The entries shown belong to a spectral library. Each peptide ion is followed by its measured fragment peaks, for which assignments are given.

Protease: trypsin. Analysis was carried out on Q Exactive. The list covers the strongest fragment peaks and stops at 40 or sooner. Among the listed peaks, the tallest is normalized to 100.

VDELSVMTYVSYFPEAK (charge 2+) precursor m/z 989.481
169.097 4
187.108 11 a(2)
201.124 4 y(2)-NH3
215.103 44 b(2)
215.139 4 int. EL-CO
218.150 29 y(2)
227.103 13 int. PE
243.134 4 int. EL
245.077 39 int. DE
298.140 14 int. PEA
302.135 4
304.329 8
312.156 9
316.151 9 a(3)
344.145 47 b(3)
358.161 16 int. DEL
383.193 10
383.230 3
411.225 4
413.167 10
426.235 4 y(4)-H2O
427.183 13
444.245 100 y(4)
445.192 3 int. DELS
457.229 4 b(4)
512.236 10
526.251 9 b(5)-H2O
544.262 3 b(5)
564.248 4
591.314 28 y(5)
625.320 4 b(6)-H2O
754.377 10 y(6)
841.411 23 y(7)
874.380 3
940.479 18 y(8)
1103.541 14 y(9)
1204.592 23 y(10)
1335.631 28 y(11)
1434.699 4 y(12)
1521.726 17 y(13)
Confidence in the match: 0.99